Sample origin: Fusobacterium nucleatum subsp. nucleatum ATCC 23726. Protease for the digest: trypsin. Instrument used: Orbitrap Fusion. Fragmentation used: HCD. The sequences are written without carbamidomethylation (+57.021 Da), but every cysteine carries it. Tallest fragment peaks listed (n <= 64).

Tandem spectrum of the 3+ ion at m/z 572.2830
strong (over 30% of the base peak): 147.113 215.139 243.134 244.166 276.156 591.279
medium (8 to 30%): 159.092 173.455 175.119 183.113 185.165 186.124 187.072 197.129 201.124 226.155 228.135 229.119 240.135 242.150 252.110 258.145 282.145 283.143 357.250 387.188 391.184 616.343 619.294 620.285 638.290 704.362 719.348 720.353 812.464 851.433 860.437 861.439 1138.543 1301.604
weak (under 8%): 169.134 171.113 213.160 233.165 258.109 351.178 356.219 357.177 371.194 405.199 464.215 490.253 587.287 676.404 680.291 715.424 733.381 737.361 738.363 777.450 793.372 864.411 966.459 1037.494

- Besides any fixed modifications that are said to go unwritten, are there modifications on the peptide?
  None.

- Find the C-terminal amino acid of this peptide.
  That is lysine (K).

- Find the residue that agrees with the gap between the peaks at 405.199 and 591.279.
  The observed gap, 186.080, agrees with the residue mass of tryptophan (W), 186.079.

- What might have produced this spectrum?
  IDGKYTADFLWEEK - 0.99

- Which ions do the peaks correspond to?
  147.113	y1
159.092	W immonium
201.124	a2
229.119	b2
258.145	a3
276.156	y2
387.188	y3-H2O
405.199	y3
464.215	DGKY internal
591.279	y4
704.362	y5
720.353	b12++
851.433	y6
864.411	b8
966.459	y7
1037.494	y8
1138.543	y9
1301.604	y10

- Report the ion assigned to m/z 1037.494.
  Identity of m/z 1037.494: y8 - the last 8 residues (ADFLWEEK), charge 1+.

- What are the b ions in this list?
  b2, b8 and b12.

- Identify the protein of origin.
  Fructose-bisphosphate aldolase class 1 (fda, Q8RGH3), residues 81 to 94.